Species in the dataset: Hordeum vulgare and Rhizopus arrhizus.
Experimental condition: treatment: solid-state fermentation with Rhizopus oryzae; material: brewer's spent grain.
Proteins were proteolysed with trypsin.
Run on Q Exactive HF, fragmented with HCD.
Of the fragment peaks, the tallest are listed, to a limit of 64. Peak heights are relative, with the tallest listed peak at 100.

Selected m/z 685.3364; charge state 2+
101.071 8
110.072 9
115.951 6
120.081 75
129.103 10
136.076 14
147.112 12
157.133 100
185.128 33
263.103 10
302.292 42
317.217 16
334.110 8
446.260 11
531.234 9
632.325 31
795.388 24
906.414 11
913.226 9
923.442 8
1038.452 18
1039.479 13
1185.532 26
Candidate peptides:
1. AIFDQYGEEGLK (prob. 0.99)
Chemical formula: C62H92N14O21
Calculated mass: 1368.6561 Da
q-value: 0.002
Measured neutral mass: 1368.658 Da
Labelled peaks:
ion	m/z
Imm-Q	101.071
Imm-F	120.081
y1-H2O	129.103
Imm-Y	136.076
y1	147.112
a2	157.133
b2	185.128
int. FD	263.103
y3	317.217
y4	446.260
y6	632.325
y7	795.388
y8	923.442
y10	1185.532